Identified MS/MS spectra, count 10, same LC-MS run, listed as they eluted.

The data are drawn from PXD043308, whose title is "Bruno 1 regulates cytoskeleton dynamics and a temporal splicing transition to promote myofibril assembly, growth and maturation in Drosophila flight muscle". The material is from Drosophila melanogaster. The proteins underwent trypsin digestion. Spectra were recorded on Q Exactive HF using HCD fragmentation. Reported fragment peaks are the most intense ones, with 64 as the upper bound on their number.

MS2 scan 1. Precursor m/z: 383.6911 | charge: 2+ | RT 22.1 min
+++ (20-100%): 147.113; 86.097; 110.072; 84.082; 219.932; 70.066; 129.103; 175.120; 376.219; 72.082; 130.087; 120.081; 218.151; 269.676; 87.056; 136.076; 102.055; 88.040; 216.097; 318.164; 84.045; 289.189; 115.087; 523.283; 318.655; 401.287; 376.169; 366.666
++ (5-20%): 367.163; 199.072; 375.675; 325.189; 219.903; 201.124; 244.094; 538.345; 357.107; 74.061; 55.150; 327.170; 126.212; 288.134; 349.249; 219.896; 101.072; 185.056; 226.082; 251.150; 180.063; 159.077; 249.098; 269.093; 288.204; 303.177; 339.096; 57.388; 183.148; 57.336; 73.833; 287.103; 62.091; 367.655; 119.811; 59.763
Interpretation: NEFSAAK (98%)
Formula: C33H51N9O12
Precursor error: +2.5 ppm
Explained intensity: 40%
Bond coverage: 5 of 6
Marked peaks: 147.113 y1, 84.082 immonium K-NH3, 129.103 y1-H2O, 376.219 y4, 130.087 y1-NH3, 120.081 immonium F, 218.151 y2, 87.056 a1, 102.055 immonium E, 216.097 a2, 84.045 immonium E-H2O, 289.189 y3, 523.283 y5, 201.124 y2-NH3, 244.094 b2, 226.082 b2-H2O

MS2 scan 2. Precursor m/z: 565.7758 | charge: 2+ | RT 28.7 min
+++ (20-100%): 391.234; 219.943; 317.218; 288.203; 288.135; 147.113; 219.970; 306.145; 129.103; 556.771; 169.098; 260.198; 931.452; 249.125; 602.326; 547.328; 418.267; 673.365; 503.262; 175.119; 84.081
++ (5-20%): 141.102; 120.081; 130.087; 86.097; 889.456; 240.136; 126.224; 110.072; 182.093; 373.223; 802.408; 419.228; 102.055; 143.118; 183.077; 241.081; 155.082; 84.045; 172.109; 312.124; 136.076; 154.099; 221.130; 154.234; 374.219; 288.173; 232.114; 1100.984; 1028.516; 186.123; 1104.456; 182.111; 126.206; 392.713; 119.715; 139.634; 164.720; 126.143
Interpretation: QAEEAVEQAR (99%)
Formula: C45H75N15O19
Precursor error: +0.6 ppm
Explained intensity: 20%
Bond coverage: 7 of 9
Marked peaks: 556.771 prec-H2O++, 931.452 y8, 602.326 y5, 673.365 y6, 503.262 y4, 175.119 y1, 182.093 b2-H2O, 802.408 y7, 102.055 immonium E, 183.077 b2-NH3, 84.045 immonium E-H2O, 172.109 a2, 312.124 b3-NH3, 374.219 y3

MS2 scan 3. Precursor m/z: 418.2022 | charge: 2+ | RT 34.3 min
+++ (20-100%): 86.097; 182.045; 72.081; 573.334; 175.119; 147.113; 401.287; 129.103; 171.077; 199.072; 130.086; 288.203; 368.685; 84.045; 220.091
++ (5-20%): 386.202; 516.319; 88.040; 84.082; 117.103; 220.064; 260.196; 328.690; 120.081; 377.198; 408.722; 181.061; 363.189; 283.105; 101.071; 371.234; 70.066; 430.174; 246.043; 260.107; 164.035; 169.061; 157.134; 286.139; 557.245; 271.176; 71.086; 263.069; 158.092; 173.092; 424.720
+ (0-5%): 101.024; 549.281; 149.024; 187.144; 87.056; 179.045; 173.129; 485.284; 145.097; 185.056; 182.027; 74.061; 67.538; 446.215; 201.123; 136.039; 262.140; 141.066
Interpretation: DM[Oxidation]GDIIR (99%)
Formula: C33H58N10O13S
Precursor error: -0.8 ppm
Explained intensity: 37%
Bond coverage: 5 of 6
Marked peaks: 86.097 immonium L/I, 573.334 y5, 175.119 y1, 401.287 y3, 199.072 b2-CH4SO, 288.203 y2, 386.202 prec-CH4SO++, 516.319 y4, 88.040 a1, 286.139 internal GDI, 271.176 y2-NH3, 263.069 b2, 158.092 y1-NH3

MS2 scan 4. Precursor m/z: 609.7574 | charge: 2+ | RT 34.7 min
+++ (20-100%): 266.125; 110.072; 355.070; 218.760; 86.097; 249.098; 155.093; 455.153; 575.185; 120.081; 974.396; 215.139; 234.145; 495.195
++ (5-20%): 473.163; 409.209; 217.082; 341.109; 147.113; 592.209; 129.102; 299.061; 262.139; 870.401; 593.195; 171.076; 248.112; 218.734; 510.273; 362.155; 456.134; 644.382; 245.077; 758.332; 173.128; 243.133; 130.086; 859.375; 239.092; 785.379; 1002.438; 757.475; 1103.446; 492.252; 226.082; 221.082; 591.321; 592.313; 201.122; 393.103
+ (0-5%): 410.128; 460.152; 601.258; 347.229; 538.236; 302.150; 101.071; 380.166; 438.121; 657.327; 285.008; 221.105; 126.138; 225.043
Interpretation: TDGC[Carbamidomethyl]QM[Oxidation]YLSK (90%)
Formula: C49H79N13O19S2
Precursor error: -4.4 ppm
Explained intensity: 15%
Bond coverage: 6 of 9
Marked peaks: 86.097 immonium L/I, 234.145 y2, 217.082 b2, 147.113 y1, 129.102 y1-H2O, 130.086 y1-NH3, 785.379 y6, 1002.438 y8, 347.229 y3, 101.071 immonium Q, 657.327 y5

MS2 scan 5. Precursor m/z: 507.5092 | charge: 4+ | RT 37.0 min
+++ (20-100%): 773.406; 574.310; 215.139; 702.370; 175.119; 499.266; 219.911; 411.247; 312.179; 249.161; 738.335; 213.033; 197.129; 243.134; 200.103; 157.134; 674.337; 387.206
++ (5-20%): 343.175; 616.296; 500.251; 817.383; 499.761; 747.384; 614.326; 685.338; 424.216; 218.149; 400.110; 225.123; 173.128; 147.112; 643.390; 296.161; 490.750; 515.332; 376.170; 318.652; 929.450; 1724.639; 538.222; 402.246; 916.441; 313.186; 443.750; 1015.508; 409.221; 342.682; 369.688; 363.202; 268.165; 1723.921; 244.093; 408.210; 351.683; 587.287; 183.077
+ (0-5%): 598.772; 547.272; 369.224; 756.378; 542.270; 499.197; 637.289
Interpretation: LGSQSTTHTVVVDTTHTSR (90%)
Formula: C83H139N27O32
Precursor error: -0.1 ppm
Explained intensity: 14%
Bond coverage: 7 of 18
Marked peaks: 175.119 y1, 499.266 y9-H2O++, 500.251 y4, 817.383 y7, 685.338 y6-NH3, 916.441 y8, 1015.508 y9, 363.202 y3, 351.683 y6++

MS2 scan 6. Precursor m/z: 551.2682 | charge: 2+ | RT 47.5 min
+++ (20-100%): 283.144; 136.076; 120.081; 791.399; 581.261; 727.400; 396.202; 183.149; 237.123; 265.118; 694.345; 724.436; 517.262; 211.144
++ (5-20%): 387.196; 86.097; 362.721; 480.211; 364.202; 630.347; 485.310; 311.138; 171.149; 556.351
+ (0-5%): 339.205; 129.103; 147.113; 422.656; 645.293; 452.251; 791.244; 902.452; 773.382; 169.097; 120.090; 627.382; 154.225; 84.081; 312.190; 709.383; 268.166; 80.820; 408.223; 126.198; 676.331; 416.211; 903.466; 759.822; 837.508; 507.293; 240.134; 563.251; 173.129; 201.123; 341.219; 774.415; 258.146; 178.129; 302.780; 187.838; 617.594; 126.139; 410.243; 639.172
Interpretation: FYPLTGM[Oxidation]EK (99%)
Formula: C51H76N10O15S
Precursor error: +0.6 ppm
Explained intensity: 77%
Bond coverage: 5 of 8
Marked peaks: 283.144 a2, 136.076 immonium Y, 120.081 immonium F, 791.399 y7, 581.261 y5, 727.400 y7-CH4SO, 396.202 y7++, 183.149 internal PL-CO, 694.345 y6, 517.262 y5-CH4SO, 211.144 internal PL, 387.196 y7-H2O++, 86.097 immonium L/I, 480.211 y4, 364.202 y7-CH4SO++, 630.347 y6-CH4SO, 311.138 b2, 129.103 y1-H2O, 147.113 y1, 645.293 internal PLTGM[Oxidation]E, 773.382 y7-H2O, 84.081 immonium K-NH3, 312.190 internal PLT, 676.331 y6-H2O, 563.251 y5-H2O, 258.146 y2-H2O

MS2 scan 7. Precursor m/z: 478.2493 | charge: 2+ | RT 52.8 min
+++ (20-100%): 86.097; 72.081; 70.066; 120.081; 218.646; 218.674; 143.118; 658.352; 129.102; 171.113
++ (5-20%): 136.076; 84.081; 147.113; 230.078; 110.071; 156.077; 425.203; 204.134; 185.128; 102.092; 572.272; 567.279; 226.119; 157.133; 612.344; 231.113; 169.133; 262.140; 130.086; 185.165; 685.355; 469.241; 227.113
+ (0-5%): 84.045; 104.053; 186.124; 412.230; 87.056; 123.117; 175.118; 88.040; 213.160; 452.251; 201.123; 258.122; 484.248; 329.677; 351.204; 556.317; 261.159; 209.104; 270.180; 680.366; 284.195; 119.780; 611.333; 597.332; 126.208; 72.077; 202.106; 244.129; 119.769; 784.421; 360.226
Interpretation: QFLDTFGK (99%)
Formula: C45H66N10O13
Precursor error: +3.1 ppm
Explained intensity: 34%
Bond coverage: 6 of 7
Marked peaks: 86.097 immonium L/I, 120.081 immonium F, 129.102 y1-H2O, 84.081 immonium K-NH3, 147.113 y1, 204.134 y2, 567.279 y5, 130.086 y1-NH3, 469.241 prec-H2O++, 84.045 immonium Q-NH3, 186.124 y2-H2O, 88.040 immonium D, 452.251 y4, 258.122 b2-H2O, 351.204 y3, 680.366 y6

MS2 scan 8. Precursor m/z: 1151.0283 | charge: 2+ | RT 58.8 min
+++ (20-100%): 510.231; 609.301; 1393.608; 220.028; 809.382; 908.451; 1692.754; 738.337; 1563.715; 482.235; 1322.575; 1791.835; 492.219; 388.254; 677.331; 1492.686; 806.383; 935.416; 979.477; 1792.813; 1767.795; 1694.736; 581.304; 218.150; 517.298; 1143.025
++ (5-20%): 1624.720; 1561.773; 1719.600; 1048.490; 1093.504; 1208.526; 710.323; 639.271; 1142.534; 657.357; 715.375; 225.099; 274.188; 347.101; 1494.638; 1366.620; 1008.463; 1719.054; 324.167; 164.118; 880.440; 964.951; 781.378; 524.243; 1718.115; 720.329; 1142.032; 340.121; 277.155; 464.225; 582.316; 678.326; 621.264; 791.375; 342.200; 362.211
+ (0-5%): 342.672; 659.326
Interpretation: VADSHVEAVANC[Carbamidomethyl]IEEC[Carbamidomethyl]EGLAK (99%)
Formula: C94H153N27O36S2
Precursor error: +0.3 ppm
Explained intensity: 78%
Bond coverage: 16 of 20
Marked peaks: 510.231 b5, 609.301 b6, 1393.608 y12, 809.382 b8, 908.451 b9, 1692.754 y15, 738.337 b7, 1563.715 y14, 482.235 a5, 1322.575 y11, 1791.835 y16, 492.219 b5-H2O, 388.254 y4, 677.331 y6, 1492.686 y13, 806.383 y7, 935.416 y8, 979.477 b10, 581.304 a6, 218.150 y2, 517.298 y5, 1143.025 prec-NH3++ M+1, 1624.720 b15, 1048.490 y9, 1208.526 y10, 1142.534 prec-NH3++, 225.099 internal SH, 347.101 internal C[Carbamidomethyl]EG, 1366.620 b13, 1008.463 y18++, 324.167 internal SHV, 964.951 y17++, 720.329 b7-H2O, 1142.032 prec-H2O++, 791.375 b8-H2O, 659.326 y6-H2O

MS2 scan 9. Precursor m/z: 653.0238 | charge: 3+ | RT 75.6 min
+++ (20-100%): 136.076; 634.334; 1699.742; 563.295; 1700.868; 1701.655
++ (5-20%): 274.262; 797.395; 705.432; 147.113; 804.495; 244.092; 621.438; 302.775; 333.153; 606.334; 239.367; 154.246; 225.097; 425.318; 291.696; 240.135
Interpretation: HSLPQAYLDQVANFIIK (90%)
Formula: C91H141N23O25
Precursor error: +1.4 ppm
Explained intensity: 62%
Bond coverage: 7 of 16
Marked peaks: 136.076 immonium Y, 634.334 b6, 563.295 b5, 797.395 b7, 705.432 y6, 147.113 y1, 804.495 y7, 244.092 internal DQ, 606.334 a6, 225.097 b2

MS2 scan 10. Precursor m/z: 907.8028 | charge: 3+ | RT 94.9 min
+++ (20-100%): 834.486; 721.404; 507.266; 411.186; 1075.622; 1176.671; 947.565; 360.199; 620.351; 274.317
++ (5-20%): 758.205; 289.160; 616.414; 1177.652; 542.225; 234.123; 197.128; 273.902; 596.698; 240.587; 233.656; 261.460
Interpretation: ELDAMLGEASGPINFTQLLTLFANR (90%)
Formula: C121H193N31O38S
Precursor error: +0.8 ppm
Explained intensity: 78%
Bond coverage: 9 of 24
Marked peaks: 834.486 y7, 721.404 y6, 507.266 y4, 411.186 b4-H2O, 1075.622 y9, 1176.671 y10, 947.565 y8, 360.199 y3, 620.351 y5, 289.160 y2, 542.225 b5-H2O